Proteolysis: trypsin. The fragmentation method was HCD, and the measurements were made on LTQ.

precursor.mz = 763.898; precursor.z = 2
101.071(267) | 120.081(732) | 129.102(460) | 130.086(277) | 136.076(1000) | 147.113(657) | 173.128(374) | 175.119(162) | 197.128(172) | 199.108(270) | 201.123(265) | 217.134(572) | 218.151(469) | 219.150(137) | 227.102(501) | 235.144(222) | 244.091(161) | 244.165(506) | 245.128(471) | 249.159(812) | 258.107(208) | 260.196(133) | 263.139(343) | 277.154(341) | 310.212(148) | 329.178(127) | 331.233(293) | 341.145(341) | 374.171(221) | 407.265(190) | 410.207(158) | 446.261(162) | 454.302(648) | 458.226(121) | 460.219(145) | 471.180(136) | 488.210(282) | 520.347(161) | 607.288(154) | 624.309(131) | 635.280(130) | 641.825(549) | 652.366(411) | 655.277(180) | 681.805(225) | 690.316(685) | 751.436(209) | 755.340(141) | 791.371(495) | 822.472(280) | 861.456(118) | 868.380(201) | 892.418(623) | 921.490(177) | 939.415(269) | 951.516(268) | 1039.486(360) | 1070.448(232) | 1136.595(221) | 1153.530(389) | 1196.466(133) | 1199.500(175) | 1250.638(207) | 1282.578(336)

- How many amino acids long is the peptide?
  14 residues long.

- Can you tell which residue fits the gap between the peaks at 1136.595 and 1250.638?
  The match is asparagine (N): gap 114.043, residue mass 114.043.

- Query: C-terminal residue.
  Residue: lysine (K).

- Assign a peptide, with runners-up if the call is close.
  - LYNGQEAVSTGFIK, 99%

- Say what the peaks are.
  136.076 = immonium Y, 249.159 = a2, 120.081 = immonium F, 147.113 = y1, 129.102 = y1-18, 652.366 = y6, 277.154 = b2, 822.472 = y8, 130.086 = y1-17, 951.516 = y9, 101.071 = immonium Q, 374.171 = b3-17, 1136.595 = y11, 751.436 = y7, 1250.638 = y12, 407.265 = y3, 260.196 = y2

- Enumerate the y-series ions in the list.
  y1, y2, y3, y6, y7, y8, y9, y11 and y12.